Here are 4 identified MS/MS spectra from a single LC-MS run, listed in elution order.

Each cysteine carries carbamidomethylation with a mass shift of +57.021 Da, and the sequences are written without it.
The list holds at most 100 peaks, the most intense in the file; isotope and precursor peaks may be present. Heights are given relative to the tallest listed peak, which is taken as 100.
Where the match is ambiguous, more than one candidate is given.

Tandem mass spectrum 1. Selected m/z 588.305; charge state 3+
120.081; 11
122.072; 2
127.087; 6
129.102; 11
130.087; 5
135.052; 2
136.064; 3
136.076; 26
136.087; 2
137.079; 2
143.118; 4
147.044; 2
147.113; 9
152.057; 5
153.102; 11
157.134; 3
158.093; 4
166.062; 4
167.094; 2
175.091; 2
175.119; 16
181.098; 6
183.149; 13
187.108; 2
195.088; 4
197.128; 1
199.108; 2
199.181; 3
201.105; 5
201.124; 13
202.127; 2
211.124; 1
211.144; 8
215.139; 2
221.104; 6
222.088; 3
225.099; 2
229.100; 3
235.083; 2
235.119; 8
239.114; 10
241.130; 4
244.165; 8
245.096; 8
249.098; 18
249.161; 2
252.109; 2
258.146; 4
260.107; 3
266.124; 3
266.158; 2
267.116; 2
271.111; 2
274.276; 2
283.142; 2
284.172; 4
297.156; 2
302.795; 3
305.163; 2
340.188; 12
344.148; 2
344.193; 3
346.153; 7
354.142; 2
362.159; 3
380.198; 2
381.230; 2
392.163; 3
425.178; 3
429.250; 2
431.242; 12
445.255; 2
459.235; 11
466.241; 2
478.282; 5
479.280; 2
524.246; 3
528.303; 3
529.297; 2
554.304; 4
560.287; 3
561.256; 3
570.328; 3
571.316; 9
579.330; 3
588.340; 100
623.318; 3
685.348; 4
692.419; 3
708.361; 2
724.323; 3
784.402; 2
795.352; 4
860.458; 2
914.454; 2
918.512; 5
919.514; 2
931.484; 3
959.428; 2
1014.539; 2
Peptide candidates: {"SHHQAYAYLLTPHPK": "99%"}
Fragment assignments: [(129.102, "y1-H2O"), (130.087, "y1-NH3"), (136.076, "imm Y"), (137.079, "imm Y 13C"), (147.113, "y1"), (225.099, "b2"), (244.165, "y2"), (344.148, "b3-H2O"), (354.142, "b6-NH3(2+)"), (362.159, "b3"), (381.230, "y3"), (478.282, "y4"), (561.256, "b5"), (579.330, "y5"), (692.419, "y6"), (724.323, "b6"), (795.352, "b7")]

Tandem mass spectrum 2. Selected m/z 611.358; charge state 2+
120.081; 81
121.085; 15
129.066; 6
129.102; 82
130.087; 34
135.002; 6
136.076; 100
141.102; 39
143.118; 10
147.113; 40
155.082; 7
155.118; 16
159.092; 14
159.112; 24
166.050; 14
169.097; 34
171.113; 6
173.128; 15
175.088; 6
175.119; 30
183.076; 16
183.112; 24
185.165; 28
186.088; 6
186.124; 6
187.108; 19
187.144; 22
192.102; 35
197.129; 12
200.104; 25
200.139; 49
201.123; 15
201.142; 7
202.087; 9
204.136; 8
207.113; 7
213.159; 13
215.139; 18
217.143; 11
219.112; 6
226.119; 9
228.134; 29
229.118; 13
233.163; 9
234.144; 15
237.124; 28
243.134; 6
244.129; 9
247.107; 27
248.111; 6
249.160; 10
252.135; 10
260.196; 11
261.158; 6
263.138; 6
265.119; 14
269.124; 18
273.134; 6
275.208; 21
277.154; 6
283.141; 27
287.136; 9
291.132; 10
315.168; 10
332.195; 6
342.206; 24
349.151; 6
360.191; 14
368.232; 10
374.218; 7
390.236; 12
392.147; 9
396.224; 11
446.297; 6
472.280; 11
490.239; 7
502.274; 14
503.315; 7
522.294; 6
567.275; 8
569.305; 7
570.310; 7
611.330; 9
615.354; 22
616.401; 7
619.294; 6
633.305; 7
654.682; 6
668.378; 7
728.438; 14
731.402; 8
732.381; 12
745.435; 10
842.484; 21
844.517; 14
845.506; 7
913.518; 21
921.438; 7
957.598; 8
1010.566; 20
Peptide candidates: {"YTLVEILDKK": "99%"}
Fragment assignments: [(129.102, "y1-H2O"), (130.087, "y1-NH3"), (136.076, "imm Y"), (147.113, "y1"), (237.124, "a2"), (247.107, "b2-H2O"), (248.111, "b2-H2O 13C"), (265.119, "b2"), (275.208, "y2"), (360.191, "b3-H2O"), (390.236, "y3"), (503.315, "y4"), (616.401, "y5"), (745.435, "y6"), (844.517, "y7"), (957.598, "y8")]

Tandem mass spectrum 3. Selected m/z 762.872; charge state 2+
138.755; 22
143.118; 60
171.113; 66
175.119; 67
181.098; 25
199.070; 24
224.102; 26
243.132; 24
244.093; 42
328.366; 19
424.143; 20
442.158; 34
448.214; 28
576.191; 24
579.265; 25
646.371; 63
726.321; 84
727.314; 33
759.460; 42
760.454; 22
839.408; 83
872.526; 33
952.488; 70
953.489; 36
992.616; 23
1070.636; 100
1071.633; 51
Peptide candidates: {"ESAGDILIFMSGER": "90%"}
Fragment assignments: [(175.119, "y1"), (199.070, "b2-H2O"), (244.093, "internal AGD"), (442.158, "b5-H2O"), (448.214, "y4"), (579.265, "y5"), (726.321, "y6"), (839.408, "y7"), (952.488, "y8"), (953.489, "y8 13C")]

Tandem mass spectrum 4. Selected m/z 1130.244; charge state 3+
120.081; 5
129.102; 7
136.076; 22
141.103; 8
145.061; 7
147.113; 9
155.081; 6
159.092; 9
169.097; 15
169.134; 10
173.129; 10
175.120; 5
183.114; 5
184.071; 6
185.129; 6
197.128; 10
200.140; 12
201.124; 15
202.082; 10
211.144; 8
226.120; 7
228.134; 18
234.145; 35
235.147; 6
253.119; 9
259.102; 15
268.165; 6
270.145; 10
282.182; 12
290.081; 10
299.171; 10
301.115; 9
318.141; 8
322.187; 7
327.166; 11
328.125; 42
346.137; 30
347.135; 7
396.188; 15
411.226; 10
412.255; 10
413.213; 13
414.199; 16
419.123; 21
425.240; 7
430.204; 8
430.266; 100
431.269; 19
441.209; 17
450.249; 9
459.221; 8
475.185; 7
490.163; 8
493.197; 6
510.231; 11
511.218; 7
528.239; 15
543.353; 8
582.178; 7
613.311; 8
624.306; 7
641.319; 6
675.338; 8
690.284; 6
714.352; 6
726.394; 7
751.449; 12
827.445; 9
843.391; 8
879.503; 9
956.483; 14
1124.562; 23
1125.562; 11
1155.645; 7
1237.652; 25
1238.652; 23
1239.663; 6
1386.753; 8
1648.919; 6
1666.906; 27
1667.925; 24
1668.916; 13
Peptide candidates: {"SGNSISLACEEYALNLPAIETYIQHAIPVSK": "90%"}
Fragment assignments: [(129.102, "y1-H2O"), (136.076, "imm Y"), (141.103, "internal PA-CO"), (145.061, "b2"), (147.113, "y1"), (169.097, "internal PA"), (169.134, "internal PV-CO"), (173.129, "internal SI-CO"), (183.114, "internal SI-H2O"), (184.071, "internal NS-H2O"), (185.129, "internal LA"), (197.128, "internal PV"), (200.140, "internal LN-CO"), (201.124, "internal SI"), (202.082, "internal NS"), (211.144, "internal LP"), (228.134, "internal LN"), (234.145, "y2"), (235.147, "y2 13C"), (259.102, "b3"), (282.182, "internal LPA"), (290.081, "internal CE"), (299.171, "internal ALN"), (318.141, "a4"), (322.187, "internal HAI"), (328.125, "b4-H2O"), (346.137, "b4"), (411.226, "internal PAIE"), (412.255, "y4-H2O"), (419.123, "internal CEE"), (430.266, "y4"), (431.269, "y4 13C"), (441.209, "b5-H2O"), (450.249, "internal IQHA"), (459.221, "b5"), (490.163, "internal ACEE"), (528.239, "b6-H2O"), (543.353, "y5"), (641.319, "b7-H2O"), (675.338, "internal PAIETY"), (751.449, "y7"), (879.503, "y8"), (1124.562, "parent-NH3(3+)"), (1155.645, "y10"), (1648.919, "y15-H2O"), (1666.906, "y15")]

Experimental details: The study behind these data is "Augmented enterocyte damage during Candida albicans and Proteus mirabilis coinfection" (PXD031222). Species listed for the study: Candida albicans and Proteus mirabilis HI4320. Recorded for this sample: strain: HI4320; medium: KBM cell culture medium; treatment: none (unconditioned medium); time: 5 h. Digest: trypsin. MS/MS acquired on Q Exactive HF.